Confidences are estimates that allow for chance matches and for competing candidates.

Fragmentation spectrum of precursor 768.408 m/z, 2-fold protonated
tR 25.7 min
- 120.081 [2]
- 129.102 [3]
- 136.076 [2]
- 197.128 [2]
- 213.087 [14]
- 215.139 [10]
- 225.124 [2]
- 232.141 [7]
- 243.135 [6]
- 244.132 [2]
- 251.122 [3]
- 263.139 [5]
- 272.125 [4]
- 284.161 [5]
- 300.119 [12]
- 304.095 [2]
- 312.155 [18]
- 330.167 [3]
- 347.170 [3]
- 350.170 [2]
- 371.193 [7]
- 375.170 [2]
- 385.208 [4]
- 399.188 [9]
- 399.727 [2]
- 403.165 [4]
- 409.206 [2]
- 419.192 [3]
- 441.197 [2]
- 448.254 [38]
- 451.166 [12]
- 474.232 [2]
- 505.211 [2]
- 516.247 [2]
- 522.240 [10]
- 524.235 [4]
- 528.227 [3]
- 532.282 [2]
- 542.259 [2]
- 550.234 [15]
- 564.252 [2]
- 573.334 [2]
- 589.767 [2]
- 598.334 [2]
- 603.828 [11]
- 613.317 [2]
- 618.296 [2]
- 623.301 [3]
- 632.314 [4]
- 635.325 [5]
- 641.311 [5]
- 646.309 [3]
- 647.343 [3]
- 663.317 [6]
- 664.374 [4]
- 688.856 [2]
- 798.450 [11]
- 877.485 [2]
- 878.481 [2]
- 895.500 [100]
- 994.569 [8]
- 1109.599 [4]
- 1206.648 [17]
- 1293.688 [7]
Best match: EISPDVPPQLIDGR [high, 99%]
Monoisotopic mass: 1534.7991 Da | Bond coverage: 9 of 13 | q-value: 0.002
Explained peaks:
232.141  y(2)
347.170  y(3)
573.334  y(5)
798.450  y(7)
399.727  y(7)^2+
895.500  y(8)
448.254  y(8)^2+
994.569  y(9)
1109.599  y(10)
1206.648  y(11)
603.828  y(11)^2+
1293.688  y(12)
647.343  y(12)^2+
243.135  b(2)
330.167  b(3)
641.311  b(6)
877.485  y(8)-18
878.481  y(8)-17
225.124  b(2)-18
312.155  b(3)-18
409.206  b(4)-18
524.235  b(5)-18
623.301  b(6)-18
215.139  a(2)
613.317  a(6)
197.128  int. VP
213.087  int. PD
300.119  int. SPD
399.188  int. SPDV

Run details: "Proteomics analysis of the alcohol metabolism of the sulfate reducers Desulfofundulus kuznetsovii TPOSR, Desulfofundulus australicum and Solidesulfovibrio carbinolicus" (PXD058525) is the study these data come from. Conditions of this sample: organism: Desulfofundulus kuznetsovii; strain: TPOSR; material: cells; genotype: wild type; treatment: electron donor: lactate (control); dose: 20 mM; time: mid-exponential phase; setting: 55 °C. Proteins were proteolysed with trypsin. Measured on Orbitrap Exploris 480 (HCD).